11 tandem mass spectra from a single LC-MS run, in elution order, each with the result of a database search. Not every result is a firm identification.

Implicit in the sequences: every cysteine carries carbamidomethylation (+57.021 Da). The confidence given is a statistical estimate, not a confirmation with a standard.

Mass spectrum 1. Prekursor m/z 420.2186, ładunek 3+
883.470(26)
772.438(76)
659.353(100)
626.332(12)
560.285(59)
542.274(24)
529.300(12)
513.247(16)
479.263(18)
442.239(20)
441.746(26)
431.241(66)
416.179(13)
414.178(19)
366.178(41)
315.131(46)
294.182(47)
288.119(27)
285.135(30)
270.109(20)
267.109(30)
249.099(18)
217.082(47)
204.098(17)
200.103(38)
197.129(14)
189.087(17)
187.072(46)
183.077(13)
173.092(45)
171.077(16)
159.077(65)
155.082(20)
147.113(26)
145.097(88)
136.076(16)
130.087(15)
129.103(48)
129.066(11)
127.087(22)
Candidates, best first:
- ATDAQIVEHFK (99%)
Chemical formula: C56H87N15O18 | Matched intensity: 90% | Protein match: Periplasmic thioredoxin domain-containing protein (SMUL_2918, A0AA86AP81) | Residues: 19-29 | Precursor neutral mass: 1257.634 Da
Fragment assignments: 659.35 = y5, 145.10 = a2, 772.44 = y6, 431.24 = y3, 159.08 = internal-DA-CO, 560.29 = y4, 129.10 = y1-H2O, 294.18 = y2, 217.08 = internal-TD, 315.13 = internal-DAQ, 187.07 = internal-DA, 173.09 = b2, 366.18 = internal-VEH, 200.10 = internal-AQ, 267.11 = internal-EH, 285.14 = internal-HF, 288.12 = b3, 883.47 = y7-NH3, 147.11 = y1, 441.75 = y7-H2O(2+), 542.27 = y4-H2O, 270.11 = b3-H2O, 442.24 = y7-NH3(2+), 155.08 = b2-H2O, 414.18 = internal-EHF, 249.10 = internal-EH-H2O, 479.26 = internal-IVEH, 189.09 = internal-TD-CO, 513.25 = internal-VEHF, 130.09 = y1-NH3, 416.18 = internal-TDAQ

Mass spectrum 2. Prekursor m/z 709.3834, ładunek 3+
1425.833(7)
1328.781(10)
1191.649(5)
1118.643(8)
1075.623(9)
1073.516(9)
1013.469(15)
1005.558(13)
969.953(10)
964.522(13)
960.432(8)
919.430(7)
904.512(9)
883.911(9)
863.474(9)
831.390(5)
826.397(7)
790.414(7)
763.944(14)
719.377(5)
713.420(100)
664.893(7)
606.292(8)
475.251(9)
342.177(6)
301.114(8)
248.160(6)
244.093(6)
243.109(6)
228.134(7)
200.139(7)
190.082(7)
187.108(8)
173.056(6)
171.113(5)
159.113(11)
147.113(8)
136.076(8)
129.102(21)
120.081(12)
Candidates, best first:
- N[Deamidated]GQDALTPPIITGDSSILGKK (85%)
Chemical formula: C92H156N24O33 | Matched intensity: 51% | Protein match: Extracellular solute-binding protein, family 1 (SMUL_2868, A0AA86ANI4) | Residues: 296-316 | Precursor neutral mass: 2125.128 Da
Fragment assignments: 713.42 = y14(2+), 129.10 = y1-H2O, 763.94 = y15(2+), 1005.56 = y10, 1328.78 = y13, 904.51 = y9, 147.11 = y1, 1118.64 = y11, 301.11 = b3, 1425.83 = y14, 664.89 = y13(2+), 173.06 = b2, 244.09 = internal-QD, 171.11 = internal-LG

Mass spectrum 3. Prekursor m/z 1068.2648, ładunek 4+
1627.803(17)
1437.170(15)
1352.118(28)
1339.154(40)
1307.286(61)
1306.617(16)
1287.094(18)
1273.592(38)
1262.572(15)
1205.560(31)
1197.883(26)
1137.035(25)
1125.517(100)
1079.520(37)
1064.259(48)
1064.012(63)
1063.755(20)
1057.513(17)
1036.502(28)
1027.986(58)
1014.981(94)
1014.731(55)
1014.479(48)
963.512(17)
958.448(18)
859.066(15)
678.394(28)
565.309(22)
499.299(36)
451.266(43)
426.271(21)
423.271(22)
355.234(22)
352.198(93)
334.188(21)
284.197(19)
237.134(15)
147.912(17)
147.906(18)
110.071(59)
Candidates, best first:
- ITHVNLFDNTIEGLEYHDSPIFSVQHHPEASSGPHESK selected as M+1 (90%)
Chemical formula: C189H278N52O62 | Matched intensity: 68% | Protein match: Carbamoyl phosphate synthase small chain (carA, A0AA86E0F3) | Residues: 329-366 | Precursor neutral mass: 4269.030 Da (M+1 peak)
Fragment assignments: 1125.52 = y11, 1014.98 = y36(4+) 2nd isotope, 352.20 = b3, 1064.01 = precursor-NH3(4+) isotope, 110.07 = imm. H, 1014.73 = y36(4+) isotope, 1064.26 = precursor-NH3(4+) 2nd isotope, 1014.48 = y36(4+), 451.27 = b4, 1273.59 = y34(3+), 1079.52 = y20(2+), 1205.56 = y22(2+), 678.39 = b6, 1197.88 = y32(3+), 1137.04 = y21(2+), 565.31 = b5, 423.27 = a4, 334.19 = b3-H2O, 1063.76 = precursor-NH3(4+), 1287.09 = y23(2+), 1306.62 = y35(3+), 1262.57 = y12, 237.13 = internal-HV

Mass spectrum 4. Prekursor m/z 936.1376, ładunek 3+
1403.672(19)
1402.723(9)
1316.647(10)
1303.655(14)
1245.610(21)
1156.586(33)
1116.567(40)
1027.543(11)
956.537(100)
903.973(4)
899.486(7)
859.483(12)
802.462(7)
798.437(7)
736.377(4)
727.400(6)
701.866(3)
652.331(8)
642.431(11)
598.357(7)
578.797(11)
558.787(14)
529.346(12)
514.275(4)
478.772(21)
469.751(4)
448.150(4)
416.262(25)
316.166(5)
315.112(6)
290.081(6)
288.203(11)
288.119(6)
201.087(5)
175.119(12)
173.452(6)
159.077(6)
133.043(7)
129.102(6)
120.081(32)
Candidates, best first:
- KLENIEATGAEFVSAECPGCLIQLR selected as M+1 (99%)
Chemical formula: C120H197N33O40S2 | Matched intensity: 96% | Protein match: Oxidoreductase, YkgE/YkgF-like (SMUL_1318, A0AA86ALB8) | Residues: 660-684 | Precursor neutral mass: 2805.391 Da (M+1 peak)
Fragment assignments: 956.54 = y8, 1116.57 = y9, 1156.59 = b11, 120.08 = imm. F, 416.26 = y3, 1245.61 = y10, 478.77 = y8(2+), 1403.67 = y12, 558.79 = y9(2+), 1303.66 = b12, 529.35 = y4, 175.12 = y1, 859.48 = y7, 1027.54 = b10, 578.80 = b11(2+), 642.43 = y5, 288.20 = y2, 1316.65 = y11, 1402.72 = b13, 652.33 = b12(2+), 802.46 = y6, 133.04 = imm. C(cam), 598.36 = b5, 899.49 = b8, 798.44 = b7, 315.11 = internal-CPG, 727.40 = b6, 290.08 = internal-EC, 288.12 = internal-SAE, 159.08 = internal-TG, 201.09 = internal-EA, 469.75 = b9-H2O(2+), 514.28 = b10(2+), 736.38 = b14-H2O(2+), 448.15 = internal-SAEC, 701.87 = b13(2+)

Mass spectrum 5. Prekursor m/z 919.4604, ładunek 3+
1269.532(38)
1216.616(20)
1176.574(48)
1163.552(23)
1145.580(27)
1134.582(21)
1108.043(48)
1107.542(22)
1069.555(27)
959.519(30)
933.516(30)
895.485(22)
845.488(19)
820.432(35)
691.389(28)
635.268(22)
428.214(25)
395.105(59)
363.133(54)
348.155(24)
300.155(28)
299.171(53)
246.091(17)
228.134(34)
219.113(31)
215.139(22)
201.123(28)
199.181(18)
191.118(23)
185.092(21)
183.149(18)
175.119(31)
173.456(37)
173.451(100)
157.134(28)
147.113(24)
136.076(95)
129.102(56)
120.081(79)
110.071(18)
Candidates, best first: unknown
Precursor neutral mass: 2755.359 Da

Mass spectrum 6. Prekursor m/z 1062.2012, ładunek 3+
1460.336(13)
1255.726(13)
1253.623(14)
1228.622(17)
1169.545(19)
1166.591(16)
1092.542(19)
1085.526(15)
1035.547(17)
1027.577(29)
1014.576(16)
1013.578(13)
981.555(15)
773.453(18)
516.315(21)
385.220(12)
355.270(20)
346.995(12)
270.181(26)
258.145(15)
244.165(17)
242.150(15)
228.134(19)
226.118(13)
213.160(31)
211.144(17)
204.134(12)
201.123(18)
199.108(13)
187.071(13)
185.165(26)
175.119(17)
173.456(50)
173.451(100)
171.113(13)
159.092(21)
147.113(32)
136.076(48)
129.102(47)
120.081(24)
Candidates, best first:
- VLGITLSEEEKAQMGASWAM[Oxidation]DFSGIIQQK selected as M+1 (40%)
- VLGITLSEEEKAQM[Oxidation]GASWAMDFSGIIQQK selected as M+1 (35%)
- VLGITLSEEEKAQMGASW[Oxidation]AMDFSGIIQQK selected as M+1 (10%)
Protein match: Formate dehydrogenase, catalytic subunit alpha FdhA (fdhA3, A0AA86AQU3) | Residues: 709-737 | Precursor neutral mass: 3183.582 Da (M+1 peak)
Fragment assignments for the first candidate: 129.10 = y1-H2O, 147.11 = y1, 213.16 = b2, 270.18 = b3, 185.17 = a2, 120.08 = imm. F, 159.09 = imm. W, 516.32 = y4, 773.45 = y7, 1035.55 = y9, 258.15 = y2-NH3, 1253.62 = y11, 385.22 = y3-H2O

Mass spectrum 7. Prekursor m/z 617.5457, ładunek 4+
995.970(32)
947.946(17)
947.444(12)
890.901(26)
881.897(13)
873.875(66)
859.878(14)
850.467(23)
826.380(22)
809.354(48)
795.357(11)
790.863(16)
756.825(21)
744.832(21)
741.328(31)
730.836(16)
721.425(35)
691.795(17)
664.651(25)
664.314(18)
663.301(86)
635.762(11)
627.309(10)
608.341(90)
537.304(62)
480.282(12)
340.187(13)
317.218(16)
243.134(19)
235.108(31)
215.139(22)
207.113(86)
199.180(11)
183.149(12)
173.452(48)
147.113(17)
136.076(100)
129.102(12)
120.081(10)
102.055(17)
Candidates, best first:
- AYIEPLEAVVSDYEELAGYGIK and a calcium ion in place of two protons (+37.947 Da), position not fixed by the fragments (90%)
Protein match: P-type Zn(2+) transporter (SMUL_1016, A0AA86E1Y7) | Residues: 413-434 | Precursor neutral mass: 2466.154 Da
Fragment assignments: 136.08 = imm. Y, 608.34 = y6, 207.11 = a2, 537.30 = y5, 721.43 = y7, 995.97 = y18(2+), 235.11 = b2, 741.33 = y13(2+), 890.90 = y16(2+), 850.47 = y8, 826.38 = y15(2+), 215.14 = internal-IE-CO, 243.13 = internal-IE, 947.95 = y17(2+) isotope, 147.11 = y1, 102.06 = imm. E, 691.80 = y12(2+), 790.86 = y14(2+), 317.22 = y3, 340.19 = internal-IEP, 881.90 = y16-H2O(2+), 480.28 = y4, 947.44 = y17(2+), 129.10 = y1-H2O

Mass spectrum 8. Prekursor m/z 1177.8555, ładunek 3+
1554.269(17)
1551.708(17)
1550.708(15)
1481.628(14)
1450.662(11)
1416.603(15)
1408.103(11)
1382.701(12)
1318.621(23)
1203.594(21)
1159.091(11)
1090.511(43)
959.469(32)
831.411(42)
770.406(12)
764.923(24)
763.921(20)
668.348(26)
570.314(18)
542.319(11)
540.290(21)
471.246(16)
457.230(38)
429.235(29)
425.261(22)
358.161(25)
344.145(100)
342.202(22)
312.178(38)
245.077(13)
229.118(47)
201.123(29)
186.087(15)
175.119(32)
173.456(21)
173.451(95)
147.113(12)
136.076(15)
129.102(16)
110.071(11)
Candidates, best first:
- VEDLLMNAQMAEDEIMM[Oxidation]TMDIMQYQDIHR selected as M+1 (30%)
- VEDLLMNAQMAEDEIM[Oxidation]MTMDIMQYQDIHR selected as M+1 (25%)
- VEDLLMNAQM[Oxidation]AEDEIMMTMDIMQYQDIHR selected as M+1 (20%)
- VEDLLM[Oxidation]NAQMAEDEIMMTMDIMQYQDIHR selected as M+1 (10%)
Protein match: Chemotaxis protein (SMUL_2300, A0AA86DYQ9) | Residues: 155-183 | Precursor neutral mass: 3530.545 Da (M+1 peak)
Fragment assignments for the first candidate: 344.15 = b3, 229.12 = b2, 1090.51 = y8, 831.41 = y6, 312.18 = y2, 457.23 = b4, 175.12 = y1, 959.47 = y7, 429.24 = a4, 201.12 = a2, 668.35 = y5, 358.16 = internal-EDL, 1318.62 = y10, 342.20 = internal-DLL, 425.26 = y3, 540.29 = y4, 1203.59 = y9, 570.31 = b5, 1551.71 = y12 isotope, 471.25 = internal-EDLL, 136.08 = imm. Y, 186.09 = internal-NA, 1550.71 = y12, 245.08 = internal-ED, 542.32 = a5, 110.07 = imm. H

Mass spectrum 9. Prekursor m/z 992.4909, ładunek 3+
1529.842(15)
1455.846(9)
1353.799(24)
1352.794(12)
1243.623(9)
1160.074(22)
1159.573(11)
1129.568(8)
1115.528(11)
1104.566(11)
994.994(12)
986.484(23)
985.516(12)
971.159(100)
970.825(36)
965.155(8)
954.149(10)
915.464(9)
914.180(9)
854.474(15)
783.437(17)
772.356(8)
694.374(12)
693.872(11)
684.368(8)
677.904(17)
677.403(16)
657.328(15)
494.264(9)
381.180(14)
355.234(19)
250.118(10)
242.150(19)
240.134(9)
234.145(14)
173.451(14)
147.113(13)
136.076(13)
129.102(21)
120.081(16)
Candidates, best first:
- DADRIIVAMGSVTECLKETIDYLM[Oxidation]SK selected as M+1 (99%)
Chemical formula: C126H212N32O44S3 | Matched intensity: 61% | Protein match: Pyruvate-ferredoxin/flavodoxin oxidoreductase (por, A0AA86AQI5) | Residues: 268-293 | Precursor neutral mass: 2974.451 Da (M+1 peak)
Fragment assignments: 971.16 = precursor-CH4SO(3+) isotope, 970.83 = precursor-CH4SO(3+), 986.48 = y8, 1160.07 = b21(2+) isotope, 129.10 = y1-H2O, 783.44 = b7, 657.33 = y5, 854.47 = b8, 381.18 = y3, 234.15 = y2, 136.08 = imm. Y, 147.11 = y1, 985.52 = b9, 994.99 = b18(2+), 1159.57 = b21(2+), 1115.53 = y9, 1243.62 = y10, 494.26 = y4, 1129.57 = b11, 684.37 = b6, 772.36 = y6

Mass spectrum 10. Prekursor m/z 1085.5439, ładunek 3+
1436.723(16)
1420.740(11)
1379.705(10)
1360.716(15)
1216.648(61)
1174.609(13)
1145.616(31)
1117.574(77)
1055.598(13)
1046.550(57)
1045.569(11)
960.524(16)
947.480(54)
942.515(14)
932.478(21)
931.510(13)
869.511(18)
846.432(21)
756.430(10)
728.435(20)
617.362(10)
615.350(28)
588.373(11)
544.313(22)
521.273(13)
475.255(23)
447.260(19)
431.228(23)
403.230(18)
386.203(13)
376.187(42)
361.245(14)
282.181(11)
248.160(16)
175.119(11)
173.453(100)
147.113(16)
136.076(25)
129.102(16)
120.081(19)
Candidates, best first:
- FLDVPIAICDATSLTEAGYVGEDVENILTK selected as M+1 (90%)
Chemical formula: C144H229N33O50S | Matched intensity: 43% | Protein match: ATP-dependent Clp protease ATP-binding subunit ClpX (clpX, A0AA86AJ81) | Residues: 131-160 | Precursor neutral mass: 3253.610 Da (M+1 peak)
Fragment assignments: 1117.57 = y10, 1216.65 = y11, 376.19 = b3, 136.08 = imm. Y, 475.26 = b4, 447.26 = a4, 120.08 = imm. F, 869.51 = b8, 248.16 = y2, 129.10 = y1-H2O, 147.11 = y1, 1436.72 = y13, 361.25 = y3, 931.51 = y8, 588.37 = y5, 756.43 = b7, 1379.71 = y12
Likely also present: ALPVYAIMTLAATGSEMNGFAVVTNDTIQQK, 3+, precursor 1085.55. Ions: 282.18 = b3, 403.23 = y3, 544.31 = b5, 615.35 = b6, 617.36 = y5, 728.44 = b7, 846.43 = y7, 947.48 = y8, 960.52 = b9, 1046.55 = y9, 1145.62 = y10, 1420.74 = y13

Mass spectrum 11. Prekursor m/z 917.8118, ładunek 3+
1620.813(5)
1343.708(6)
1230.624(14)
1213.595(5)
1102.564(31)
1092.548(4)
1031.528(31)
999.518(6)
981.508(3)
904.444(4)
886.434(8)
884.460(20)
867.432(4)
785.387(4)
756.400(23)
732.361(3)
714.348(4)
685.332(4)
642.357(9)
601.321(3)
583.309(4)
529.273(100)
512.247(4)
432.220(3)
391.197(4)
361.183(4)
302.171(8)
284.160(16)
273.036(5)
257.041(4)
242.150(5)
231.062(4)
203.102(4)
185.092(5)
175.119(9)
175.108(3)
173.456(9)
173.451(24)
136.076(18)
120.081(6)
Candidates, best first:
- TTVLDAMATLLGGYLQAFQNIPAGER selected as M+1 (99%)
Chemical formula: C122H196N32O38S | Matched intensity: 87% | Protein match: ATP binding protein (SMUL_2548, A0AA86AMX1) | Residues: 42-67 | Precursor neutral mass: 2750.414 Da (M+1 peak)
Fragment assignments: 529.27 = y5, 1031.53 = y9, 1102.56 = y10, 756.40 = y7, 884.46 = y8, 136.08 = imm. Y, 284.16 = b3-H2O, 1230.62 = y11, 642.36 = y6, 175.12 = y1, 886.43 = b9-H2O, 302.17 = b3, 120.08 = imm. F, 999.52 = b10-H2O, 1343.71 = y12, 242.15 = internal-LQ, 1213.60 = y11-NH3, 185.09 = b2-H2O, 1620.81 = y15, 361.18 = y3, 203.10 = b2, 583.31 = b6-H2O, 391.20 = internal-LGGY, 512.25 = y5-NH3, 904.44 = b9, 714.35 = b7-H2O, 785.39 = b8-H2O, 867.43 = y8-NH3, 175.11 = a2, 601.32 = b6, 432.22 = y4, 732.36 = b7

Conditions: Species in the dataset: Sulfurospirillum multivorans and Sulfurospirillum cavolei NBRC 109482. Enzymatic digestion was performed using trypsin. Data were collected with HCD fragmentation on Orbitrap Fusion.